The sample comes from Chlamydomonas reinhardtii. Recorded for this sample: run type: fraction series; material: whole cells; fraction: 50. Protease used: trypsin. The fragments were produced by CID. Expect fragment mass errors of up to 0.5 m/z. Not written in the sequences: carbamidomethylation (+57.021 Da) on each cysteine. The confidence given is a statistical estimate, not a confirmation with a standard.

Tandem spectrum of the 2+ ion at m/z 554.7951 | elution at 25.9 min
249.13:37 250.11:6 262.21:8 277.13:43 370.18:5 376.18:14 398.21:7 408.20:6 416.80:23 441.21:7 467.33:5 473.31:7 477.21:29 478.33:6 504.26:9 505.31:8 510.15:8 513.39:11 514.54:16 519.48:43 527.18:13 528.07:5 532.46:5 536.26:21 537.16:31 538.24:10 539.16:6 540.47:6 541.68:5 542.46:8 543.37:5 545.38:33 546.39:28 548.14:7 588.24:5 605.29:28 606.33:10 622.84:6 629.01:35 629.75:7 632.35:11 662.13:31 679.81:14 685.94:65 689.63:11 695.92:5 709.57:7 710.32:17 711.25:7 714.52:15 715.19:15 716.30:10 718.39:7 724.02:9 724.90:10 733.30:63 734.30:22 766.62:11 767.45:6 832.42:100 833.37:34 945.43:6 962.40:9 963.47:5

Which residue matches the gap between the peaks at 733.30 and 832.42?
The match is valine (V): gap 99.12, residue mass 99.07.

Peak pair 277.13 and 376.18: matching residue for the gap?
Gap of 99.05 observed, consistent with residue mass 99.07 for valine (V).

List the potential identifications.
YLVQQGCIK - 99%

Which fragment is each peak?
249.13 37 a(2)
250.11 6 unknown
262.21 8 unknown
277.13 43 b(2)
370.18 5 unknown
376.18 14 b(3)
398.21 7 unknown
408.20 6 unknown
416.80 23 y(7)(2+)
441.21 7 unknown
467.33 5 unknown
473.31 7 y(8)(2+)
477.21 29 y(4)
478.33 6 y(4) M+1
504.26 9 b(4)
505.31 8 unknown
510.15 8 unknown
513.39 11 unknown
514.54 16 unknown
519.48 43 unknown
527.18 13 unknown
528.07 5 unknown
532.46 5 unknown
536.26 21 unknown
537.16 31 unknown
538.24 10 unknown
539.16 6 unknown
540.47 6 unknown
541.68 5 unknown
542.46 8 unknown
543.37 5 unknown
545.38 33 parent-18(2+)
546.39 28 unknown
548.14 7 unknown
588.24 5 y(5)-17
605.29 28 y(5)
606.33 10 y(5) M+1
622.84 6 unknown
629.01 35 unknown
629.75 7 unknown
632.35 11 b(5)
662.13 31 unknown
679.81 14 unknown
685.94 65 unknown
689.63 11 unknown
695.92 5 unknown
709.57 7 unknown
710.32 17 unknown
711.25 7 unknown
714.52 15 unknown
715.19 15 unknown
716.30 10 unknown
718.39 7 unknown
724.02 9 unknown
724.90 10 unknown
733.30 63 y(6)
734.30 22 y(6) M+1
766.62 11 unknown
767.45 6 unknown
832.42 100 y(7)
833.37 34 y(7) M+1
945.43 6 unknown
962.40 9 b(8)
963.47 5 b(8) M+1

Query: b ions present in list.
b2, b3, b4, b5 and b8.

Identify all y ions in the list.
y4, y5, y6, y7 and y8.